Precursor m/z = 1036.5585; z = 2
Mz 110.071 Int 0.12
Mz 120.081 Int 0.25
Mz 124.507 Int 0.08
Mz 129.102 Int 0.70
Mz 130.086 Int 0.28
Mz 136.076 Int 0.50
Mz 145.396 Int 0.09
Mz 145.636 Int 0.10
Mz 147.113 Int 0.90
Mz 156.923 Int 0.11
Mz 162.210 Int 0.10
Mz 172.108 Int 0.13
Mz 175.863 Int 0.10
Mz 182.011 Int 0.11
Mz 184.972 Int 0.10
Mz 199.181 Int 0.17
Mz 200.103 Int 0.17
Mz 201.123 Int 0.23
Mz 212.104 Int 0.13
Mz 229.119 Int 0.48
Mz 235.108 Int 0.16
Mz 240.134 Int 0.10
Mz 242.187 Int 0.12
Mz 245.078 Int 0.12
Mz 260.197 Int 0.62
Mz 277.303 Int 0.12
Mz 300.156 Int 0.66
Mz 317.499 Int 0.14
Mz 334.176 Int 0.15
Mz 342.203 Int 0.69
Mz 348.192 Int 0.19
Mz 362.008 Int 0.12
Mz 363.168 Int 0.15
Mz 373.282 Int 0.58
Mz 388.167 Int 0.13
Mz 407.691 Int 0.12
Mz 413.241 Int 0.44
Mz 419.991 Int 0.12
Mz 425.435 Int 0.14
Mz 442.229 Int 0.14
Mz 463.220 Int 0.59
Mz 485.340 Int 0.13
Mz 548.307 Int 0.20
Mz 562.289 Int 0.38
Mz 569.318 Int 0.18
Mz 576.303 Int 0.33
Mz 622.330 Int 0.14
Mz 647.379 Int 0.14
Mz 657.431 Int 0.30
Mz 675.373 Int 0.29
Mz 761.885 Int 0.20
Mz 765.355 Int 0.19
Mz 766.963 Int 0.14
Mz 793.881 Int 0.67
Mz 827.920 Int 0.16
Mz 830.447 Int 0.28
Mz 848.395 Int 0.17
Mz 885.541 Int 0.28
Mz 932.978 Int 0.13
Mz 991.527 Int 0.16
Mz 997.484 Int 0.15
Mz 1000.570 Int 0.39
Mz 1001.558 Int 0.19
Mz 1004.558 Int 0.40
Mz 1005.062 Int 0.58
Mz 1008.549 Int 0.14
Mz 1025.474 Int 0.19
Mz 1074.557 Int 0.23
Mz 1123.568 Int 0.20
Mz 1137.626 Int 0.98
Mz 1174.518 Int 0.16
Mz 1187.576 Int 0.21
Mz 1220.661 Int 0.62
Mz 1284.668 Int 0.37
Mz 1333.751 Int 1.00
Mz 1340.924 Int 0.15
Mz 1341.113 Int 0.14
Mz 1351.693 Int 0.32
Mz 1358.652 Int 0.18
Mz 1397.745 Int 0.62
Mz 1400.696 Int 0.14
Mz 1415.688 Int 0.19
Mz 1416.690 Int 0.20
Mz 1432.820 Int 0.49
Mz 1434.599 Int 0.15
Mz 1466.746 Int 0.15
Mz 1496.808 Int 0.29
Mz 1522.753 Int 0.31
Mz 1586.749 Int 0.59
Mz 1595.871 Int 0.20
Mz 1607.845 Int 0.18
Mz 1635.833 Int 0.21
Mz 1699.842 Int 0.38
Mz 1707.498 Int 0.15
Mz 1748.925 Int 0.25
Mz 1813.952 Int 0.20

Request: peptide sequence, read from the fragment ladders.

The precursor has m/z 1036.5585 and charge 2+, which gives a neutral mass of 2071.102 Da.

y ladder (C-terminus first), start = water + proton (19.018):
y1 147.113: +128.095 = K
y2 260.197: +113.084 = L/I
y3 373.282: +113.085 = L/I
y 657.431: +284.149 = a gap (could be Q + R, in either order)
y 885.541: +228.110 = a gap (could be D + L/I, or E + V, or M + P, in either order)
y 1000.570: +115.029 = D
y 1137.626: +137.056 = H
y 1284.668: +147.042 = M(+15.99)
y 1397.745: +113.077 = L/I
y 1496.808: +99.063 = V
Between the last y ion and the whole peptide (MH+): 575.30 = a gap, not read here

b ladder, read from the N-terminal end, beginning with a proton (1.007):
b2 229.119: +228.112 = a gap (could be D + L/I, or E + V, or M + P, in either order)
b3 342.203: +113.084 = L/I
b4 413.241: +71.038 = A
b5 576.303: +163.062 = Y
b6 675.373: +99.070 = V
b 1187.576: +512.203 = a gap, not read here
b 1415.688: +228.112 = a gap (could be D + L/I, or E + V, or M + P, in either order)
b 1586.749: +171.061 = a gap (could be G + N, in either order)
b 1699.842: +113.093 = L/I
Interval from the last b ion to the full peptide (MH+ less H2O): 354.26 = a gap, not read here

Together the steps give [228.112]LAYVLM[+15.9949]HD[228.112][171.061]LLLK, with each open stretch written as its mass. Read L as L or I.

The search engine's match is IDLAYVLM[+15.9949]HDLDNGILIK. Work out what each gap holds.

ID accounts for the 228.112 gap (calc. 228.111).
LD accounts for the 228.112 gap (calc. 228.111).
NG accounts for the 171.061 gap (calc. 171.064).
The whole peptide comes to 2071.102 Da, against 2071.102 measured.

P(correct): 99%
Explained peaks:
- 147.113: y1
- 260.197: y2
- 373.282: y3
- 657.431: y6
- 885.541: y8
- 1000.570: y9
- 1137.626: y10
- 569.318: y10++
- 1284.668: y11
- 1397.745: y12
- 1496.808: y13
- 830.447: y14++
- 229.119: b2
- 342.203: b3
- 413.241: b4
- 576.303: b5
- 675.373: b6
- 1187.576: b10
- 1415.688: b12
- 1586.749: b14
- 793.881: b14++
- 1699.842: b15
- 129.102: y1-H2O
- 130.086: y1-NH3
- 242.187: y2-H2O
- 1220.661: y11-CH4SO
- 1333.751: y12-CH4SO
- 1432.820: y13-CH4SO
- 1595.871: y14-CH4SO
- 1008.549: b9-CH4SO
- 1123.568: b10-CH4SO
- 1351.693: b12-CH4SO
- 1522.753: b14-CH4SO
- 1635.833: b15-CH4SO
- 1748.925: b16-CH4SO
- 201.123: a2
- 548.307: a5
- 647.379: a6
- 1004.558: prec-CH4SO++
- 235.108: internal AY
- 300.156: internal DLA
- 334.176: internal AYV
- 348.192: internal LAY
- 463.220: internal DLAY
- 110.071: Imm-H
- 136.076: Imm-Y
- 1001.558: y9 M+1
- 1005.062: prec-CH4SO++ M+1
- 1416.690: b12 M+1